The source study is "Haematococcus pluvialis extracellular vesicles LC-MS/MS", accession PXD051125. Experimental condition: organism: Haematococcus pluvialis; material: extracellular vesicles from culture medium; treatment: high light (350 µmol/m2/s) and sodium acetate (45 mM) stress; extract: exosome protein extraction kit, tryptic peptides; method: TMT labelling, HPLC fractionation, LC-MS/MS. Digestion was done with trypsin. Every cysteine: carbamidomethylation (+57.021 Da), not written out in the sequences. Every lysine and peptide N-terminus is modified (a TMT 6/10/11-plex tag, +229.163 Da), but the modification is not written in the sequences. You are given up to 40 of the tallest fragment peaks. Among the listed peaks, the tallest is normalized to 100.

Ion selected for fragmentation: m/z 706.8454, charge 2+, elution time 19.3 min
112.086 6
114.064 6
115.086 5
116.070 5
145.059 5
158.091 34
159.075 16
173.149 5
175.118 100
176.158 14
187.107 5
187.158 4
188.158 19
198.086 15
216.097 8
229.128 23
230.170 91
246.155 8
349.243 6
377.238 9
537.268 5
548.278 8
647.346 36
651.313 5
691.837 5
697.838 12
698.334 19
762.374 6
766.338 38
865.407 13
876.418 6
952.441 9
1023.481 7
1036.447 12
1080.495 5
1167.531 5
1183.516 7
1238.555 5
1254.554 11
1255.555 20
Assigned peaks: y(1) +R 175.118, y(2) +A 246.155, y(6) 548.278, y(7) +V 647.346, y(8) +D 762.374, y(9) +N 876.418, y(10) +C 1036.447, b(1) +F 377.238, b(2) +C 537.268, b(3) +N 651.313, b(4) +D 766.338, b(5) +V 865.407, b(6) +S 952.441, b(7) +A 1023.481, b(8) +G 1080.495, b(9) +S 1167.531, b(10) +A 1238.555, y(1)-NH3 158.091, y(2)-NH3 229.128, a(1) 349.243, prec-H2O++ 697.838, prec-NH3++ 698.334, int GS 145.059, int SA 159.075, int VS 187.107, int SAG-H2O 198.086, int SAG 216.097, imm(R-NH3) 112.086, cleaved tag 230.170
Top hit: FCNDVSAGSAR
Assignment confidence: very high, 99%
Close rivals: none
PTMs: only the fixed ones
Molecular formula: C55[13C]4H94N17[15N]O20S
Monoisotopic mass: 1411.6717 Da
Precursor error: +3.2 ppm
Intensity explained: 84%
Bond coverage: 10 of 10
Neutral mass: 1411.676 Da
Order taken from the database: none